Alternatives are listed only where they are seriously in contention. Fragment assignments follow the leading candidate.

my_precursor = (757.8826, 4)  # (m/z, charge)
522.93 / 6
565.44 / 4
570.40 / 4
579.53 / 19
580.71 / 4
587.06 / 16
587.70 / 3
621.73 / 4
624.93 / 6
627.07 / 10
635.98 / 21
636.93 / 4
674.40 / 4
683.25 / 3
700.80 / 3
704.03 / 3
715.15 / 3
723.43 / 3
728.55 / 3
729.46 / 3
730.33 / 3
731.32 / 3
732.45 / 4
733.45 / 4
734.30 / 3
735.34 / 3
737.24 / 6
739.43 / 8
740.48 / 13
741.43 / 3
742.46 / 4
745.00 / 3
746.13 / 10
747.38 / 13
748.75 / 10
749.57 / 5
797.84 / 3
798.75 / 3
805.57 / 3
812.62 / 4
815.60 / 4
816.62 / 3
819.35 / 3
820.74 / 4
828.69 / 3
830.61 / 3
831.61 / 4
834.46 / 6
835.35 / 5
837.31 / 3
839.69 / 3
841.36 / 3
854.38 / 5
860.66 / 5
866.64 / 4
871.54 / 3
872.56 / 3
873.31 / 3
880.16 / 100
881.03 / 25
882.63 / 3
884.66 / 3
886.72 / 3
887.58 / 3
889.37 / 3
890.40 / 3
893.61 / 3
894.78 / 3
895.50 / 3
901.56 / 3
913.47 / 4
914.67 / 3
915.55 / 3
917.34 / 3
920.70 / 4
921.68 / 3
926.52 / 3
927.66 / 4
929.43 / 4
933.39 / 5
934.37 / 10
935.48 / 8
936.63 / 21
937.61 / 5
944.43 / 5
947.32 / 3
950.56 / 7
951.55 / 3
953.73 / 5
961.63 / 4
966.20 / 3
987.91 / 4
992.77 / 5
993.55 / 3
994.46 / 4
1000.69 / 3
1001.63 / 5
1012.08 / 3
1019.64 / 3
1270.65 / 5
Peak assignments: 579.53 = b10^2 | 587.06 = y15^3 | 635.98 = b11^2 or b6 | 737.24 = b7 | 747.38 = y6 | 748.75 = b13^2 | 880.16 = y15^2 | 936.63 = y16^2
Top candidate: TGQHVLTC[Carbamidomethyl]FLLPQQGFHTESMENLLK
Certainty: 0.99
Modified residues: carbamidomethylation on C8
Calculated mass: 3027.4946 Da
Error: +2.2 ppm
Intensity explained: 34%
Backbone bonds with an ion: 5 of 25
From protein: Protein lap4 (CGI_10025025, K1QIL3)
Residues: 407-432
Taxon: Magallana gigas
Observed mass: 3027.501 Da
Order not fixed by the main ion series: T1-T7, C8-L10, P12-Q13, Q14-S20, M21-K26

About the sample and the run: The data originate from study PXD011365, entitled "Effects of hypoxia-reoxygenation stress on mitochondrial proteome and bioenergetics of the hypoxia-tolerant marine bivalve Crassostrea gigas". Sampled organism(s): Magallana gigas. Conditions of this sample: material: gill mitochondria; extract: phosphoprotein-enriched mitochondrial proteins. Proteins were subjected to digestion with trypsin. Expect fragment mass errors of up to 0.5 m/z.